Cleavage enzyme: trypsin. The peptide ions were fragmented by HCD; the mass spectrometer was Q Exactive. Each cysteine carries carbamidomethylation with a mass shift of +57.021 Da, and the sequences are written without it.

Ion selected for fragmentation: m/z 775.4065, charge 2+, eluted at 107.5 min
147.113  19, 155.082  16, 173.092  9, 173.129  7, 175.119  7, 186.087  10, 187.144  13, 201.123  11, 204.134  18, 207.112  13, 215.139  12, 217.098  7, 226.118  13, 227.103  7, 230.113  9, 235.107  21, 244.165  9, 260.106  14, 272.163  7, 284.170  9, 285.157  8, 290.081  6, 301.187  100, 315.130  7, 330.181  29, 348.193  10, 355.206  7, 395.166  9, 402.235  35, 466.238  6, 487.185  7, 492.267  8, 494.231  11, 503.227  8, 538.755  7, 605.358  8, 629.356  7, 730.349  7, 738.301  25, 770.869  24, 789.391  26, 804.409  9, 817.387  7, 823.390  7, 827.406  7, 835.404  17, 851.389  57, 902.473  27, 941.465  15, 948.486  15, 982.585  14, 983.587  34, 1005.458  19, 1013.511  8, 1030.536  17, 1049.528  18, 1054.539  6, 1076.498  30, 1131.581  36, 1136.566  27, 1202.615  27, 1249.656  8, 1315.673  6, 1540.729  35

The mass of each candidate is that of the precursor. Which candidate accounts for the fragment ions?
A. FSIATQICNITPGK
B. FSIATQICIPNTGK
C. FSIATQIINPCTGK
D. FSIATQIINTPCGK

A

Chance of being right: 0.99
What each peak is: 147.113 y1 | 204.134 y2 | 207.112 a2 | 217.098 b2-H2O | 235.107 b2 | 301.187 y3 | 330.181 b3-H2O | 348.193 b3 | 402.235 y4 | 503.227 int. TQIC | 629.356 y6 | 789.391 y7 | 902.473 y8 | 1013.511 y9-NH3 | 1030.536 y9 | 1131.581 y10 | 1202.615 y11